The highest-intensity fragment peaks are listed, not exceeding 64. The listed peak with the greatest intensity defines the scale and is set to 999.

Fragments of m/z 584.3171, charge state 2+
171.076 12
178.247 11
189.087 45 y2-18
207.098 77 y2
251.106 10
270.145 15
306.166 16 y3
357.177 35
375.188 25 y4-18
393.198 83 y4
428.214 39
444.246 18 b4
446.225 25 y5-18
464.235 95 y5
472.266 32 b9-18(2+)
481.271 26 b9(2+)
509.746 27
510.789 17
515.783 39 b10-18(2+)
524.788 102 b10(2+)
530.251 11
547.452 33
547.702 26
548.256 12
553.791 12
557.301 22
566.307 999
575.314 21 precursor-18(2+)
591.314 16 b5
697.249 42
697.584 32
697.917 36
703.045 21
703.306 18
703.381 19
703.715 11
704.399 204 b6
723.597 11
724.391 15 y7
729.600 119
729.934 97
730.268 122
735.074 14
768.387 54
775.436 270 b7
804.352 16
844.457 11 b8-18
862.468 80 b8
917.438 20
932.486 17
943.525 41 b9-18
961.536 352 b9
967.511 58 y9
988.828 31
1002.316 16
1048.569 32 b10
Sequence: SLDKFLASVST
Probability correct: 99%
Could also be: nothing close
PTMs: none
Molecular formula: C52H86N12O18
Monoisotopic mass: 1166.6183 Da
Precursor error: +1.1 ppm
Backbone bonds with an ion: 8 of 10
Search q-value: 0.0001
Organism: Homo sapiens
Precursor neutral mass: 1166.620 Da
Stretches of unproven order: S1-L2, D3-K4

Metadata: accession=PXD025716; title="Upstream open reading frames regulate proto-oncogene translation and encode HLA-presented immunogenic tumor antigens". Species of origin: Homo sapiens. Recorded for this sample: material: CD34-enriched hematopoietic progenitor cells from mobilized blood; clinical group: benign (no hematological malignancy); extract: HLA class I peptides (W6/32 immunoaffinity); method: nano-LC-MS/MS, Orbitrap Fusion Lumos, CID, positive. Protease: none. Fragmentation was carried out by CID.